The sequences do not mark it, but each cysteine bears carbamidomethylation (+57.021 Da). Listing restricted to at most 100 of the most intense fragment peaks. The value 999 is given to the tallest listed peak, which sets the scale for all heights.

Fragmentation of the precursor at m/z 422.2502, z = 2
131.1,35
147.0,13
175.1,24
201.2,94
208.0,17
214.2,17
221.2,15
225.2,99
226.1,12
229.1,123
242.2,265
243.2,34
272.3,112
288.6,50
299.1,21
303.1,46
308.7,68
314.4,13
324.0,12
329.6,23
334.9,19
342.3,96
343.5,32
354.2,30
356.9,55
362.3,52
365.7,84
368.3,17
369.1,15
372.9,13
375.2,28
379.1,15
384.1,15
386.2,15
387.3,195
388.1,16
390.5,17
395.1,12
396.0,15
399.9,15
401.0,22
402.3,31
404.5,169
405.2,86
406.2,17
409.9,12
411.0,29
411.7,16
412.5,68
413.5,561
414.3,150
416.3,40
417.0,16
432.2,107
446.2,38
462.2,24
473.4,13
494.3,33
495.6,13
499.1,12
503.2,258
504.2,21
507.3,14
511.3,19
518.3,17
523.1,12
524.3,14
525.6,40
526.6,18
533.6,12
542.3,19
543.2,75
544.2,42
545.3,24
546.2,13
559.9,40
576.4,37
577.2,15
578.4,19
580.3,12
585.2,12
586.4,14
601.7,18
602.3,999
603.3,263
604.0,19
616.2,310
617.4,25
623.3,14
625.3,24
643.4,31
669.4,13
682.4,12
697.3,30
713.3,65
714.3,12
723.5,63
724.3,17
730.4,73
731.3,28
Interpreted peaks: 303.1 y3, 432.2 y4, 602.3 y6, 730.4 y7, 365.7 y7++, 242.2 b2, 697.3 b7, 229.1 y2-NH3, 225.2 b2-NH3, 413.5 p-H2O++, 603.3 y6 isotope, 731.3 y7 isotope
Suggested sequence: LQGLEGVK
Confidence in the match: 0.99
Could also be: n/a
Modifications: none
Formula: C37H66N10O12
Calculated mass: 842.4862 Da
Mass error: -0.4 ppm
Protein match: Aminotransferase class I/classII large domain-containing protein (KP509_10G015900, A0A8T2TWG8)
Protein positions: 389-396
Protein's organism: Ceratopteris richardii

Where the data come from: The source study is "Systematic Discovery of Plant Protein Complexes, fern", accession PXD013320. The sample material stems from Ceratopteris richardii. Sample conditions: run type: fraction series; material: frond extract; extract: native extract, size exclusion chromatography. The proteins had been digested by trypsin. The peptides were measured on Orbitrap Fusion. Low-resolution MS/MS; allow 0.5 m/z on fragment masses.